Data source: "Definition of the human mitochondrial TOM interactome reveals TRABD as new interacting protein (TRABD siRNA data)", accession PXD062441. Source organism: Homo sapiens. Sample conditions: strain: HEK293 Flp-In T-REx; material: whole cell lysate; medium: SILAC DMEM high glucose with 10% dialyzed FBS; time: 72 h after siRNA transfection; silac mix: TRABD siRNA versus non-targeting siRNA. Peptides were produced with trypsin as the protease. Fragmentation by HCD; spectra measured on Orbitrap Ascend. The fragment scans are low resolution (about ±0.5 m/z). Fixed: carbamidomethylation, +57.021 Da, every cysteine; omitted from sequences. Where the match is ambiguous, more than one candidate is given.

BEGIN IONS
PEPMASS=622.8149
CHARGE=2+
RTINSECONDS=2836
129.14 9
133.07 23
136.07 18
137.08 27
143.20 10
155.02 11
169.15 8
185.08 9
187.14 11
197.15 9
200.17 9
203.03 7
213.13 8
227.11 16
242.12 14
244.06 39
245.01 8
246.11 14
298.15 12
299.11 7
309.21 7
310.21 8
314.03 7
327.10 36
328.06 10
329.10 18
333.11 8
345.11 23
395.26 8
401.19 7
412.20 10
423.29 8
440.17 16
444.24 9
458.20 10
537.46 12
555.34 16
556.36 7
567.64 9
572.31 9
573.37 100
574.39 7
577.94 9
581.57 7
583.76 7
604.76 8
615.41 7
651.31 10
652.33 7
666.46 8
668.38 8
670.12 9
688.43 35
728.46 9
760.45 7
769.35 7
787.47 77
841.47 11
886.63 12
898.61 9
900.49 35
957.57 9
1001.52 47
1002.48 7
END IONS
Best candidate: DQTIVDPFSSK(+8)
Assignment confidence: 99%
Could also be: none
Modifications: a heavy SILAC label on K11 | Chemical formula: C48[13C]6H85N11[15N]2O20 | Error: -1.9 ppm | Explained intensity: 54% | Cleavages seen: 8 of 10 | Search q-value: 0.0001 | Source protein: Structural maintenance of chromosomes protein 3 (SMC3, Q9UQE7) | Species: Homo sapiens | Neutral mass: 1243.615 Da | Order not shown by the fragments: D1-Q2, P7-F8
Explained peaks: 573.37 y5, 787.47 y7, 1001.52 y9, 244.06 b2, 327.10 b3-H2O, 900.49 y8, 688.43 y6, 137.08 y1-H2O, 345.11 b3, 329.10 y3, 440.17 b4-H2O, 227.11 b2-NH3, 242.12 y2, 155.02 y1, 458.20 b4, 1002.48 y9 M+1, 574.39 y5 M+1